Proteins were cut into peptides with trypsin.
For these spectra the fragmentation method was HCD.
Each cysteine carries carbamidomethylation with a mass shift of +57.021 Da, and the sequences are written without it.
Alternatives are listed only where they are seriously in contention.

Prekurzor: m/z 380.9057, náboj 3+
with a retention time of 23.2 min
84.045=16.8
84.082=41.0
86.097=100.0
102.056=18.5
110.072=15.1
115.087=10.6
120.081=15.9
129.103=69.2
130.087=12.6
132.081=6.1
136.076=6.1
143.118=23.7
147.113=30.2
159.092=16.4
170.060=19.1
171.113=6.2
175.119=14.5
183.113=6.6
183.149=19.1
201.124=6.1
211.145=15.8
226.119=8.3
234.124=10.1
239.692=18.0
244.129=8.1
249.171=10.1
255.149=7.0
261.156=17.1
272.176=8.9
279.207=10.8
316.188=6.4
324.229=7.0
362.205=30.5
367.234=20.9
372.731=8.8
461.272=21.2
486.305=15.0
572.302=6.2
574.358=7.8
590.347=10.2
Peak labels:
y1+: 147.113
y2+: 261.156
y3+: 362.205
y4+: 461.272
y1-H2O+: 129.103
y1-NH3+: 130.087
y2-NH3+: 244.129
y5-H2O+: 572.302
b2-NH3+: 211.145
int PLL: 324.229
Imm-E-H2O: 84.045
Imm-K-NH3: 84.082
Imm-L/I: 86.097
Imm-E: 102.056
Putative peptide: VKPLLEVTNK
P(correct): 0.90
Close rivals: none close
Molecular formula: C52H93N13O15 | Mass error: +3.4 ppm | Cleavages seen: 4 of 9 | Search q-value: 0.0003 | Observed mass: 1139.695 Da